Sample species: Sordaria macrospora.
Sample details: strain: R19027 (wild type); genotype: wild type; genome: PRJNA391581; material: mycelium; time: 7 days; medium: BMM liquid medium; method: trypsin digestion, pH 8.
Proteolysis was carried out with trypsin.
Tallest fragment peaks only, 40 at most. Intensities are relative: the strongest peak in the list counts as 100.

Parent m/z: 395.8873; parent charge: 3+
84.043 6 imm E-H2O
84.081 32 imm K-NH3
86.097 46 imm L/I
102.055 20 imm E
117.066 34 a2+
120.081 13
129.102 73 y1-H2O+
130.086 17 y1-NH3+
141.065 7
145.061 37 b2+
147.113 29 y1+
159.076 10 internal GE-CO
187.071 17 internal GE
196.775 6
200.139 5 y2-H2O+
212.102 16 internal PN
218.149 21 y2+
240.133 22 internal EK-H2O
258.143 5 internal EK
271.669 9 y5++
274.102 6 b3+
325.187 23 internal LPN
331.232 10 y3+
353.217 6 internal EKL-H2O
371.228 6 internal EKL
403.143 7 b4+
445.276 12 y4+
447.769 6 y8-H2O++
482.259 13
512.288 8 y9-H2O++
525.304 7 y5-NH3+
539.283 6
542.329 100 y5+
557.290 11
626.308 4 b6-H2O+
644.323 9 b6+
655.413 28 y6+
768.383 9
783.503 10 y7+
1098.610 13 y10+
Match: SGEEKLPNLAK (almost certain, 99%)
Mods: none; Molecular formula: C51H88N14O18; Precursor mass error: -0.0 ppm; Share of listed intensity explained: 91%; Cleavages seen: 10 of 10; Protein match: NmrA-like domain-containing protein (SMACR_07474, A0A8S8ZJ84); Protein's organism: Sordaria macrospora